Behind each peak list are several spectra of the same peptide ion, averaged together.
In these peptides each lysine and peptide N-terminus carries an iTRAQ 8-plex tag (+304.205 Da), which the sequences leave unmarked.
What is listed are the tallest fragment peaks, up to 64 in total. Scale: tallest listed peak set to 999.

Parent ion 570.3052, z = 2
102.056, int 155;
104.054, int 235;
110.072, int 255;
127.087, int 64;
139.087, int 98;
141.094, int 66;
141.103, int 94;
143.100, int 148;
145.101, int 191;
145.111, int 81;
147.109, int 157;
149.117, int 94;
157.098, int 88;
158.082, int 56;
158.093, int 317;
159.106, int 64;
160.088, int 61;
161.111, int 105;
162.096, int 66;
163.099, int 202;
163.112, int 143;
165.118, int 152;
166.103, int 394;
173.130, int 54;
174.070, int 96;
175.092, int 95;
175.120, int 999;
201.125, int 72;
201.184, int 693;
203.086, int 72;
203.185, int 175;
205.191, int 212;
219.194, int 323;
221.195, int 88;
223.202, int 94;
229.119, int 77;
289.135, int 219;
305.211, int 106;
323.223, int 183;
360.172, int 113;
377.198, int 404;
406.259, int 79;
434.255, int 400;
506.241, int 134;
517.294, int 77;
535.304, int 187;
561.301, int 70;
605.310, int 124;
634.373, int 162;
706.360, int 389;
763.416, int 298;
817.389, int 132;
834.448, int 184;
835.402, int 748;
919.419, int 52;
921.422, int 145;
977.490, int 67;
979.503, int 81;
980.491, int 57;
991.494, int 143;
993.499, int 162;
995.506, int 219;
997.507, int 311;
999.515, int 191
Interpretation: ETVEAMR (0.99)
Modified residues: only the fixed ones
Elemental formula: C40[13C]7H82N13[15N]O16S
Calculated monoisotopic mass: 1138.5959 Da
Explained intensity: 40%
Backbone bonds with an ion: 6 of 6
Protein match: Dihydropteroate synthase (folP, P0AC13)
Residues whose order the peaks leave open: none
Labelled peaks:
102.056  immonium E
104.054  immonium M
158.093  y1-17
175.120  y1
289.135  y2-17
305.211  whole tag
360.172  y3-17
377.198  y3
406.259  a1
434.255  b1
506.241  y4
517.294  b2-18
535.304  b2
561.301  p-18(2+)
605.310  y5
634.373  b3
706.360  y6
763.416  b4
834.448  b5

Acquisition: Species sampled: Escherichia coli. The data were collected using HCD fragmentation.